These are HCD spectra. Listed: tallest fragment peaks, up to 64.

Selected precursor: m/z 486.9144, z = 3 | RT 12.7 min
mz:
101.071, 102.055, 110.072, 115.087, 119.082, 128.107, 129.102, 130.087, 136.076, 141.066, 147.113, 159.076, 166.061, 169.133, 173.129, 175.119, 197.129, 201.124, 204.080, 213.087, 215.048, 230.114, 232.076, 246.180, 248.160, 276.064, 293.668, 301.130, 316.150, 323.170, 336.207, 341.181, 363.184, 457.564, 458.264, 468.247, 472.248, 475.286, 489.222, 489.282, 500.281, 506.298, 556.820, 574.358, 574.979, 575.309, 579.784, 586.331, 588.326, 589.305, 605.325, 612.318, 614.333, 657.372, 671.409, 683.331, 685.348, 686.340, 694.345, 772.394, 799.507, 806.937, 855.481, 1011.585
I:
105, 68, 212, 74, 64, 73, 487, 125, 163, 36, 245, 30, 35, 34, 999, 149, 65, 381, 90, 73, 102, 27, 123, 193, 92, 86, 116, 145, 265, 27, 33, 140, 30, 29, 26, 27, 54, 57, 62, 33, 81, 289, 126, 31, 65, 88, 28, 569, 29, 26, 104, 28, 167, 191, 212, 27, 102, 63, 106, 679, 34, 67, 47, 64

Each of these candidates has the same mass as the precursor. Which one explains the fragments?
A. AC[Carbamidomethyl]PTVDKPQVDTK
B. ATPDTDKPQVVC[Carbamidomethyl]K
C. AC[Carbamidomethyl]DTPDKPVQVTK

Answer C: AC[Carbamidomethyl]DTPDKPVQVTK. Matched b and y ion counts: 6 for A, 2 for B and 13 for C.

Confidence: confident
Explained peaks:
147.11: y1
248.16: y2
475.29: y4
574.36: y5
671.41: y6
336.21: y6++
799.51: y7
1011.59: y9
506.30: y9++
556.82: y10++
614.33: y11++
694.35: y12++
232.08: b2
129.10: y1-H2O
130.09: y1-NH3
458.26: y4-NH3
605.33: y11-H2O++
685.35: y12-H2O++
204.08: a2
341.18: int. PDK
101.07: imm Q